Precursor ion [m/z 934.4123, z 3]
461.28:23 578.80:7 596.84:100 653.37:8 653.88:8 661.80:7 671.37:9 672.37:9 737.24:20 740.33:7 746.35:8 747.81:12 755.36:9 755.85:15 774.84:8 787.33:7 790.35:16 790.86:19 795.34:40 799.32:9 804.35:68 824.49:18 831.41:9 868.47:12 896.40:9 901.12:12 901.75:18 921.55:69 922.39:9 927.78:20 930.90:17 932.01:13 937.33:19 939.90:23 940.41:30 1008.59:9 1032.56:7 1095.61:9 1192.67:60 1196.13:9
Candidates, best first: {"DAPERDDPPASAAWS[Phospho]PVQADVSSAGPK": "55%"}
Observed mass: 2800.215 Da
Annotated peaks: y9 at 831.41, y13++ at 661.80, y15++ at 790.35, b7 at 799.32, b14++ at 740.33, y18-NH3++ at 896.40, b15-H3PO4++ at 774.84, precursor-H3PO4+++ at 901.75, y15++ iso1 at 790.86

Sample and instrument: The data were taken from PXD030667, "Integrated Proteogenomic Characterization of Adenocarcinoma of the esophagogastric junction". Organism(s): Homo sapiens. The protein sample was treated with trypsin for digestion. Measured on autoflex.